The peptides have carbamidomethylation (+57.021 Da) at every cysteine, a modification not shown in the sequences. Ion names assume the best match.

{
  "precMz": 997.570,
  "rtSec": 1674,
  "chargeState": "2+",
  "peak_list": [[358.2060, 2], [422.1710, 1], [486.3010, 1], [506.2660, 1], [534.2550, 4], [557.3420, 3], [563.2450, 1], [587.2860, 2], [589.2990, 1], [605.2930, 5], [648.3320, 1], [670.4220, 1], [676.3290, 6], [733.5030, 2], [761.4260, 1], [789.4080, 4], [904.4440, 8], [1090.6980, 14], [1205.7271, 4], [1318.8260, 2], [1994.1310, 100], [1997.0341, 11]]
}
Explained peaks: 358.2060 is y(3), 486.3010 is y(4), 557.3420 is y(5), 670.4220 is y(6), 1090.6980 is y(10), 1205.7271 is y(11), 1318.8260 is y(12), 534.2550 is b(5), 605.2930 is b(6), 676.3290 is b(7), 789.4080 is b(8), 904.4440 is b(9), 587.2860 is b(6)-H2O, 648.3320 is a(7), 1994.1310 is p
Suggested sequence: LSDFAAALDPPLLIAKPNK
Estimated confidence: 99%
Not ruled out: n/a
PTMs: none
Formula: C93H152N22O26
Intensity explained: 89%
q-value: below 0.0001
Observed mass: 1993.125 Da

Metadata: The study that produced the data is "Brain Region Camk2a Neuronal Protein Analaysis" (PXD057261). Sample: Mus musculus. Conditions of this sample: extract: BONCAT-labelled protein enrichment (DBCO beads). Protease for the digest: trypsin. Source instrument: timsTOF Pro.